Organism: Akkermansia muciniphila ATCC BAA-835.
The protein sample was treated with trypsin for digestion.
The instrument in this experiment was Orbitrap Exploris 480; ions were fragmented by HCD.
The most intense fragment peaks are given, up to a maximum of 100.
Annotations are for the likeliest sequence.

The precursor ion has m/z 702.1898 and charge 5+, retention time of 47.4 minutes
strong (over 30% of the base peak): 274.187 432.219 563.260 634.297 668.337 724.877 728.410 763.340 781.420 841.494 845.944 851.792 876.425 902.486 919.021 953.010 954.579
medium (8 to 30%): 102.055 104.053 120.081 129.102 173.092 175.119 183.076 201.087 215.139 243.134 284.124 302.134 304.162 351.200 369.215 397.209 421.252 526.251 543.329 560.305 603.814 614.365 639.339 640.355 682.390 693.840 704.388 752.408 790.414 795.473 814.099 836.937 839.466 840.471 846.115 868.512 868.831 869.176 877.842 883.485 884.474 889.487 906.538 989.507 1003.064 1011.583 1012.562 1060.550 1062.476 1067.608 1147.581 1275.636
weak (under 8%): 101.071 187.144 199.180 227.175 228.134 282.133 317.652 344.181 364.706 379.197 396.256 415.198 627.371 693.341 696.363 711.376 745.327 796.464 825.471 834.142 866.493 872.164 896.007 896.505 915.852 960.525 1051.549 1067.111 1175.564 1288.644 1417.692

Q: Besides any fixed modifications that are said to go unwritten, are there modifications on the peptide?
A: Negative.

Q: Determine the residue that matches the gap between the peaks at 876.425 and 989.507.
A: Here the gap is 113.082, a match for leucine or isoleucine (L/I) with its residue mass of 113.084.

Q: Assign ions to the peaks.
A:
101.07,Imm-Q
102.06,Imm-E
104.05,Imm-M
120.08,Imm-F
173.09,int(EA-CO)
175.12,y1
183.08,int(EA-H2O)
199.18,int(LI-CO)
201.09,int(EA)
215.14,int(EI-CO)
227.18,int(LI)
228.13,int(NL)
243.13,int(EI)
282.13,y4++
304.16,y2
317.65,y5++
364.71,b7++
396.26,b4
415.20,y3-NH3
421.25,b8++
432.22,y3
543.33,b5
563.26,y4
614.37,b6
627.37,b12++
634.30,y5
711.38,b7-NH3
728.41,b7
745.33,y6-H2O
763.34,y6
790.41,y21+++
814.10,y22+++
841.49,b8
851.79,y23+++
876.43,y7
877.84,b25+++
889.49,y24+++
919.02,b17++
954.58,b9
989.51,y8
1003.06,b19++
1060.55,y9
1067.11,b20++
1067.61,b20++ 13C
1147.58,y10
1275.64,y11

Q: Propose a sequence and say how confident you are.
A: KGPIFANLILADEINRAPAKVQSALLEAMQER 0.99

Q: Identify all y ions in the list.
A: y1, y2, y3, y4, y5, y6, y7, y8, y9, y10, y11, y21, y22, y23 and y24.

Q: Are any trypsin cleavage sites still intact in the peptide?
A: 3, on the C-terminal side of K1, R16 and K20.

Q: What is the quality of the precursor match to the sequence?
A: Theoretical m/z 702.1889; mass error +1.3 ppm.

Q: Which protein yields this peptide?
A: ATPase associated with various cellular activities AAA_3 (Amuc_1781, B2UMP3), residues 104 to 135.